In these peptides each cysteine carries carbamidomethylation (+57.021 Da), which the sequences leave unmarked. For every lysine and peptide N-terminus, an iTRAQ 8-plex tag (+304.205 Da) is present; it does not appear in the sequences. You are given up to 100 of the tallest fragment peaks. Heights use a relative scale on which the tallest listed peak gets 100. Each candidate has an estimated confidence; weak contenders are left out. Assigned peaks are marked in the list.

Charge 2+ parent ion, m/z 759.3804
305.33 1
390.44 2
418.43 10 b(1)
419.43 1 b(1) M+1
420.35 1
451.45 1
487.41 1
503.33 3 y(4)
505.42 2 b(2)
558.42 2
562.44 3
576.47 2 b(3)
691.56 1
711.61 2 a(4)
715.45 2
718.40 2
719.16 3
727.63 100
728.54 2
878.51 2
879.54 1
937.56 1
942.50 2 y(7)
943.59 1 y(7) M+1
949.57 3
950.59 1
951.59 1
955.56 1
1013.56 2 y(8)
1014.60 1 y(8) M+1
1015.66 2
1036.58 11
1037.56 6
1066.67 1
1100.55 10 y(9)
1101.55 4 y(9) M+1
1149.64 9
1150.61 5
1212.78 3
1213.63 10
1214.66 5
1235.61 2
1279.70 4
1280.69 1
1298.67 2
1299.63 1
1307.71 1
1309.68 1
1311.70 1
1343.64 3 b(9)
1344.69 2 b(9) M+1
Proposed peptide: LSAYM[+15.9949]ENVDR
Reliability: fairly high
Calculated mass: 1516.7498 Da
Matched intensity: 19%
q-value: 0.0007

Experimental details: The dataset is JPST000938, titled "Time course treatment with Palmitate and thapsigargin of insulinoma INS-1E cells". Sample species: Rattus rattus. Recorded for this sample: material: INS-1E insulinoma cells; strain: INS-1E. Proteins were cut into peptides with trypsin. Run on LTQ Orbitrap Velos, fragmented with CID. Fragment m/z values are accurate only to about 0.5.